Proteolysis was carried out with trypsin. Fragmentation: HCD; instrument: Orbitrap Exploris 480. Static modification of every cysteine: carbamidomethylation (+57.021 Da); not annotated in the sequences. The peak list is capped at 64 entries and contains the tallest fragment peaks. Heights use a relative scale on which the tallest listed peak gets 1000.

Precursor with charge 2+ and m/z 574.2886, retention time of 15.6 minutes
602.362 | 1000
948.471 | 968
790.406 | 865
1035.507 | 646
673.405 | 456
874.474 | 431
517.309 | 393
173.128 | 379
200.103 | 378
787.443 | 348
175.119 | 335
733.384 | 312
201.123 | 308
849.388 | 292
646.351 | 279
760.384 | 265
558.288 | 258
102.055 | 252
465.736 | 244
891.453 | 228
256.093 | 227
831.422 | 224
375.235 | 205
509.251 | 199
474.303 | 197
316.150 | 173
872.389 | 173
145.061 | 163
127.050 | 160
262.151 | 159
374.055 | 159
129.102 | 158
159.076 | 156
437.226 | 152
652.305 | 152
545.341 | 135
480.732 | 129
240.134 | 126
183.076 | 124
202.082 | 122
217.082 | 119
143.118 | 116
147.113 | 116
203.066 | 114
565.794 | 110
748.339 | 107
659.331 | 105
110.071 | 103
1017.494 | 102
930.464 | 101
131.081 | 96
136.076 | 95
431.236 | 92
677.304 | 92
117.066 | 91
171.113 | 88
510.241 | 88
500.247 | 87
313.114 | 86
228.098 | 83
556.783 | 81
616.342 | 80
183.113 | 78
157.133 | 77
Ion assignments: {"175.119": "y1", "262.151": "y2", "375.235": "y3", "474.303": "y4", "545.341": "y5", "602.362": "y6", "673.405": "y7", "787.443": "y8", "874.474": "y9", "145.061": "b2", "127.050": "b2-H2O", "256.093": "b3-H2O", "117.066": "a2", "200.103": "internal-AGA", "102.055": "imm E"}
Top candidate: GSESNAGAVISR
Est. probability: 0.99
Alternative assignments: none
Mods: none
Mass error: -0.2 ppm
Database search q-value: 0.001
Measured neutral mass: 1146.563 Da
Order not fixed by the main ion series: G1-S2